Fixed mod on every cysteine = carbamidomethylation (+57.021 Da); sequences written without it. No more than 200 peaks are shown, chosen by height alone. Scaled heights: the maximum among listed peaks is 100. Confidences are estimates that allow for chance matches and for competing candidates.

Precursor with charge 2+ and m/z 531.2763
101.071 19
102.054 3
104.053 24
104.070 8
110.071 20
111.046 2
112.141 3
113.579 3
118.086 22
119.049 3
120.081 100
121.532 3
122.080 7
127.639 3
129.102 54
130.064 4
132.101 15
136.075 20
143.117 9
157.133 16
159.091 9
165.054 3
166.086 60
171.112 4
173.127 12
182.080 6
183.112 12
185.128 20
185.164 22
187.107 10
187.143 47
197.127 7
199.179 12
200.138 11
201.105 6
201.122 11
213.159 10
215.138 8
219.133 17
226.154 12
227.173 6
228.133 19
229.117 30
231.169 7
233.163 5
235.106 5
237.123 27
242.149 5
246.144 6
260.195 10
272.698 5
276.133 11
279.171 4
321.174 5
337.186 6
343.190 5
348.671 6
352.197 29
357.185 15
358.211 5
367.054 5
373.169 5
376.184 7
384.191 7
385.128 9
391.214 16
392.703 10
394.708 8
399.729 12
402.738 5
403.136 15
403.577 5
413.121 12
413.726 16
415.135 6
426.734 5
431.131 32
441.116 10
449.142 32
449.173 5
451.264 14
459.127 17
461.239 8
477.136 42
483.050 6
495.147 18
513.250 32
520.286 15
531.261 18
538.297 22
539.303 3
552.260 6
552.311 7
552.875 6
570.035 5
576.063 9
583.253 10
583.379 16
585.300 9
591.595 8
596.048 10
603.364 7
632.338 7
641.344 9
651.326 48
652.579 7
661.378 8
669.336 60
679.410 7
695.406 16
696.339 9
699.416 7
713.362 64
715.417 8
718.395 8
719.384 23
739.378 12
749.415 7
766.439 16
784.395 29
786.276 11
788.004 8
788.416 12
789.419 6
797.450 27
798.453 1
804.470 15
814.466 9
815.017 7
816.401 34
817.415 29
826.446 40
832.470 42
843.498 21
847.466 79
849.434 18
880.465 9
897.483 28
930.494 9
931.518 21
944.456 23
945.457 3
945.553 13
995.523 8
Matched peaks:
101.071	Q immonium
104.053	M immonium
110.071	H immonium
118.086	y1
120.081	F immonium
187.143	a2
197.127	b2-H2O
215.138	b2
228.133	y2-H2O
229.117	y2-NH3
246.144	y2
352.197	b3
376.184	y3-NH3
451.264	b4
520.286	b5-H2O
538.297	b5
539.303	b5 iso1
641.344	a6
651.326	b6-H2O
669.336	b6
816.401	b7
944.456	b8
945.457	b8 iso1
Candidate sequences:
1. TLHVSMFQV: 99%
Molecular formula: C48H76N12O13S
Calculated mass: 1060.5376 Da
Intensity explained: 26%
Residues whose order the peaks leave open: T1-L2

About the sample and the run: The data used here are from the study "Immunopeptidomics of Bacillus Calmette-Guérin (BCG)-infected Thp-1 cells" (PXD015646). Sample conditions: organism: Homo sapiens infected with Mycobacterium bovis BCG; strain: THP-1; material: macrophage-like cells (PMA-differentiated); treatment: infection with BCG-GFP; extract: HLA class I-bound peptides (W6/32 immunoprecipitation); fraction: pooled odd HPLC fractions. Data were acquired on peptides that had not been treated with a protease. The data come from Orbitrap Fusion Lumos.